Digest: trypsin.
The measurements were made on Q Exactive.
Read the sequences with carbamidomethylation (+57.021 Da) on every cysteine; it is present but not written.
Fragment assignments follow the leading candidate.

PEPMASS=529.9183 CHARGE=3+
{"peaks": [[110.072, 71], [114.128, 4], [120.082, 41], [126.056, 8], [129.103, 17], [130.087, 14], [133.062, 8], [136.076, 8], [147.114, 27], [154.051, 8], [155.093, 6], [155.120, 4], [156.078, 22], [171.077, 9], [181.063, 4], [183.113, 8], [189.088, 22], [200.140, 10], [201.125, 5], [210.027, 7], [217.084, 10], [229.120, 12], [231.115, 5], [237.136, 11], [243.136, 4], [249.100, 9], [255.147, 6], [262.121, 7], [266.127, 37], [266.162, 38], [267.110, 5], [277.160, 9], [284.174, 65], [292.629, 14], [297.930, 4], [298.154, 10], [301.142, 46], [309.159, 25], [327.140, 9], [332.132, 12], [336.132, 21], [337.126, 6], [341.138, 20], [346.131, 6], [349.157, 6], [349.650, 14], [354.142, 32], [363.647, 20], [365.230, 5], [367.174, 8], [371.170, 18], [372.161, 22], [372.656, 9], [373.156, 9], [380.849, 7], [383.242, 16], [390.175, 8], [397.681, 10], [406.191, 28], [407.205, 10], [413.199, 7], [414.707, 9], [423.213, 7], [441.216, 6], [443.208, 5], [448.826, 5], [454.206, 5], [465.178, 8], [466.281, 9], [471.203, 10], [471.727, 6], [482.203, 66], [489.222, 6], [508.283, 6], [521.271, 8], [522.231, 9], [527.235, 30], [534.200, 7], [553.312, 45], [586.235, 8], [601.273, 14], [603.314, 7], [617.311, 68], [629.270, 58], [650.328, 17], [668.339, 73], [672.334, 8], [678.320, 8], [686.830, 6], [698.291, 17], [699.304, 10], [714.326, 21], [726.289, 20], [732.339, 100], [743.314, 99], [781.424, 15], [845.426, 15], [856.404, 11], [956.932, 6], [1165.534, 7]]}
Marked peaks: 147.11 = y1 +K, 284.17 = y2 +H, 383.24 = y3 +V, 617.31 = y5 +SM[Oxidation], 309.16 = y5^2, 732.34 = y6 +D, 845.43 = y7 +I, 423.21 = y7^2, 217.08 = b2 +SE, 354.14 = b3 +H, 482.20 = b4 +Q, 629.27 = b5 +F, 743.31 = b6 +N, 372.16 = b6^2, 856.40 = b7 +I, 129.10 = y1-H2O, 130.09 = y1-NH3, 266.16 = y2-H2O, 365.23 = y3-H2O, 466.28 = y4-CH4SO, 553.31 = y5-CH4SO, 277.16 = y5-CH4SO^2, 668.34 = y6-CH4SO, 714.33 = y6-H2O, 781.42 = y7-CH4SO, 414.71 = y7-NH3^2, 471.73 = y8-NH3^2, 336.13 = b3-H2O, 465.18 = b4-NH3, 726.29 = b6-NH3, 363.65 = b6-NH3^2, 189.09 = a2, 454.21 = a4, 601.27 = a5, 201.13 = ID-CO internal, 229.12 = ID internal, 237.14 = VH internal, 249.10 = EH-H2O internal, 262.12 = FN internal, 266.13 = HQ internal, 267.11 = EH internal, 413.20 = HQF internal, 471.20 = SM[Oxidation]VH internal, 527.24 = HQFN internal, 110.07 = Imm-H, 120.08 = Imm-F
Candidate: SEHQFNIDSM[Oxidation]VHK
Confidence in the match: very high
Modified residues: oxidation on M10
Molecular formula: C67H102N20O23S
Theoretical neutral mass: 1586.7147 Da
Precursor mass error: +11.5 ppm
Measured neutral mass: 1586.733 Da